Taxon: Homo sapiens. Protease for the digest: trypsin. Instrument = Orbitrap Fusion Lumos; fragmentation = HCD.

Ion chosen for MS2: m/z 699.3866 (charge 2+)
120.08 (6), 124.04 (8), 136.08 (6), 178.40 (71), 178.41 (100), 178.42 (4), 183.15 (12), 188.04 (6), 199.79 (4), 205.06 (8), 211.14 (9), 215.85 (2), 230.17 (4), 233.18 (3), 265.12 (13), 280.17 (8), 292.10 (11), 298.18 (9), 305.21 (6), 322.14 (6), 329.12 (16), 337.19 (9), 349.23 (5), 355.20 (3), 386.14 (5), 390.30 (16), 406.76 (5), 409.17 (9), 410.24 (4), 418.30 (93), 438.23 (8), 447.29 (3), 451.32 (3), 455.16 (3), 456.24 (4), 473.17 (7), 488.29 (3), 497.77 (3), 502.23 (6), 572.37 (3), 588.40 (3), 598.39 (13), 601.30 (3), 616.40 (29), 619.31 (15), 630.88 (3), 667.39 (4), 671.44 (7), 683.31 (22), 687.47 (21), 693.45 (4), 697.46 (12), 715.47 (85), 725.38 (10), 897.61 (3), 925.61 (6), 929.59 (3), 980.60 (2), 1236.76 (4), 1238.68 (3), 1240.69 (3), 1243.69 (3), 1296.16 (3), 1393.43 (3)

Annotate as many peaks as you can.
329.12 [y(2) +M(+15.99)Y], 386.14 [y(3) +G], 473.17 [y(4) +S], 683.31 [y(6) +PL], 418.30 [b(1) +(+304.21)-L], 616.40 [b(3) +PT], 715.47 [b(4) +V], 925.61 [b(6) +PL], 265.12 [y(2)-CH4SO], 322.14 [y(3)-CH4SO], 409.17 [y(4)-CH4SO], 455.16 [y(4)-H2O], 619.31 [y(6)-CH4SO], 598.39 [b(3)-H2O], 697.46 [b(4)-H2O], 390.30 [a(1)], 588.40 [a(3)], 687.47 [a(4)], 897.61 [a(6)], 667.39 [precursor-CH4SO^2], 183.15 [internal PL-CO], 205.06 [internal GM(+15.99)], 211.14 [internal PL], 280.17 [internal PTV-H2O], 292.10 [internal SGM(+15.99)], 298.18 [internal PTV], 355.20 [internal PLSG], 502.23 [internal PLSGM(+15.99)], 136.08 [imm(Y)], 305.21 [whole tag]

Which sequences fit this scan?
(+304.21)-LPTVPLSGM(+15.99)Y (prob. 0.99)